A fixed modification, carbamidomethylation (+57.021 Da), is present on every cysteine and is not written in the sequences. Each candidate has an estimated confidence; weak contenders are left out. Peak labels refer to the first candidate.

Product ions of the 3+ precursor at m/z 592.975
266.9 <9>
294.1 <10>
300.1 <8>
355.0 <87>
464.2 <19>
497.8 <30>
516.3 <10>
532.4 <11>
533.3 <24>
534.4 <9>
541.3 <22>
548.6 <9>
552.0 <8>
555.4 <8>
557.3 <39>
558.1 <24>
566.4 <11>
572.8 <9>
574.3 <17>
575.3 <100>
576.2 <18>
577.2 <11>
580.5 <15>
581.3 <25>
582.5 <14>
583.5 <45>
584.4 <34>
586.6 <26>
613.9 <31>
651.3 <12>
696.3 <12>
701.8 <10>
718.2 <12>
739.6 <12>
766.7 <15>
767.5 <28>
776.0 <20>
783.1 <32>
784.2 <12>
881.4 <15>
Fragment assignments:
- 533.3: y5
- 696.3: y6 +Y
- 783.1: y7 +S
- 555.4: y11++
- 776.0: y15++
- 881.4: b9
- 497.8: b10++ +L
- 541.3: b11++ +S
- 701.8: b14++ +YGT
- 532.4: b11-H2O++
- 613.9: b12-H2O++
- 651.3: b13++ or b6-NH3
- 534.4: y5 isotope
- 784.2: y7 isotope
Ranking:
1. IINEPTAAALSYGTNNK, probability 90%
Elemental formula: C77H125N21O27
Matched intensity: 29%
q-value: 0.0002
Residues the ladder does not order: N3-T6, G13-T14, N15-K17

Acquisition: The protease here was trypsin. Ions fragmented via CID. MS2 resolution: low (0.5 m/z tolerance).